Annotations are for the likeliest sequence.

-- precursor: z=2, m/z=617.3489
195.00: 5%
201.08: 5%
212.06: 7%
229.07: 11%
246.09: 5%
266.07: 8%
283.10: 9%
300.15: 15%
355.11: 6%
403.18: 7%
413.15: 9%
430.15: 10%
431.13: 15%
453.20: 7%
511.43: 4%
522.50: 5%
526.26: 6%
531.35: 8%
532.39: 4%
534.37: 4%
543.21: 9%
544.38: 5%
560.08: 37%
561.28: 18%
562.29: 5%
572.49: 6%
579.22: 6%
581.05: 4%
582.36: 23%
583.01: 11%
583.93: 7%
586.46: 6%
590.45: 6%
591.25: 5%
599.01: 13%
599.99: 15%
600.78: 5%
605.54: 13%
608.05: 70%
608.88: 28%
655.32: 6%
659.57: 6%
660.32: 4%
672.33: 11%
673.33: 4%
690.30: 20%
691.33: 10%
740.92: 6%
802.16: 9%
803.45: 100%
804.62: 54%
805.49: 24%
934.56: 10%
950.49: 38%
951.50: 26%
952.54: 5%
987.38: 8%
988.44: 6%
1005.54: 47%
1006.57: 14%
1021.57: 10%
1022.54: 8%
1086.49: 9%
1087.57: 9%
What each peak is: a2 (201.08); b2-NH3 (212.06); b2 (229.07); y2 (246.09); b3-NH3 (283.10); b3 (300.15); a4 (403.18); b4-H2O (413.15); b4 (431.13); y5 (605.54); p-H2O²⁺ (608.05); y7 (803.45); y7 iso1 (804.62); y8 (934.56); y9 (1005.54); y9 iso1 (1006.57); b10 (1087.57)
Match: VEAMPTFVLVK (very high)
Cleavages seen: 6 of 10; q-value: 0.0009; Measured neutral mass: 1232.683 Da; Residues whose order the peaks leave open: V1-E2, P5-T6, F7-L9

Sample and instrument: Proteins were subjected to digestion with trypsin. The technique used to fragment the peptides was CID. MS2 resolution: low (0.5 m/z tolerance).